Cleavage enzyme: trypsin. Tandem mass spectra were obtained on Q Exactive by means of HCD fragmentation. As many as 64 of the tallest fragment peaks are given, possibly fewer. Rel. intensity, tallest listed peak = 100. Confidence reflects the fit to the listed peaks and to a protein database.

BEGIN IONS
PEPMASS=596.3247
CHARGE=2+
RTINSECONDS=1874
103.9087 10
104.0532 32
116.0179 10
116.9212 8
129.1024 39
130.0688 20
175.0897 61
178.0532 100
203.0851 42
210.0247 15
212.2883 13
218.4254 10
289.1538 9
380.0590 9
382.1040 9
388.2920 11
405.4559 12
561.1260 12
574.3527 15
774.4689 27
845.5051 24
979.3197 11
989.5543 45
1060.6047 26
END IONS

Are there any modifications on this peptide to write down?
No, there is none to report.

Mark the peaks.
388.2920 y3 +LKK; 574.3527 y5 +AD; 774.4689 y7 +TV; 845.5051 y8 +A; 989.5543 y10 +GS; 1060.6047 y11 +A; 203.0851 b2 +MA; 129.1024 y1-H2O; 175.0897 a2; 104.0532 imm M

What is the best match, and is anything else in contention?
{"MAGSATVADLKK": 0.99}

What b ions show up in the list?
b2.

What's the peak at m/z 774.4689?
m/z 774.4689 is due to y7, that is, the last 7 residues (TVADLKK), charge 1+.